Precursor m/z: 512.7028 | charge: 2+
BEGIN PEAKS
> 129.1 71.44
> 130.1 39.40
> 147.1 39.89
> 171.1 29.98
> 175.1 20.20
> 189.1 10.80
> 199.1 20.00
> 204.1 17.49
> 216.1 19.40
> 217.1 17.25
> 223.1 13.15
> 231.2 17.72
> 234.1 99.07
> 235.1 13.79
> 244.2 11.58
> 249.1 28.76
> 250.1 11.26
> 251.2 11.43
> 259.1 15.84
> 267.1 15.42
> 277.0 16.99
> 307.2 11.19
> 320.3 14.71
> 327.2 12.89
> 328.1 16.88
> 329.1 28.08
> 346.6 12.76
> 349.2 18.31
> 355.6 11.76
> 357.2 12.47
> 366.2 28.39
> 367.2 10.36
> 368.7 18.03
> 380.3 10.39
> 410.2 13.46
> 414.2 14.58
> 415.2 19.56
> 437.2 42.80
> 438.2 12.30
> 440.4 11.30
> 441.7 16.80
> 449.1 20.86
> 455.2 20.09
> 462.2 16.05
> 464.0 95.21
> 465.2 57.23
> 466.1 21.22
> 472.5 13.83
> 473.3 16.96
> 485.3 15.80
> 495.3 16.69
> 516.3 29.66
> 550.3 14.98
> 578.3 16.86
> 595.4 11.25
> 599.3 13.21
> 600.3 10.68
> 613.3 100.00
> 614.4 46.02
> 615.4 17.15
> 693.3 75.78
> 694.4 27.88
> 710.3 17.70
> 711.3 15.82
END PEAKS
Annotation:
mz,ion
147.1,y1 +K
234.1,y2 +S
349.2,y3 +D
462.2,y4 +I
599.3,y5 +H
129.1,y1-18
199.1,b2-98
328.1,b3-98
578.3,b5-98
693.3,b6-98
464.0,p-98(2+)
694.4,b6-98+i
Possible peptides: {"S[+79.9663]EEHIDSK": "99%"}
Modified residues: phosphorylation on S1
Chemical formula: C38H62N11O20P
Share of listed intensity explained: 33%
Backbone bonds with an ion: 5 of 7
Neutral mass: 1023.391 Da

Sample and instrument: Sample source (organism): Mus musculus. Instrument for these spectra: Orbitrap Fusion Lumos. Expect fragment mass errors of up to 0.5 m/z.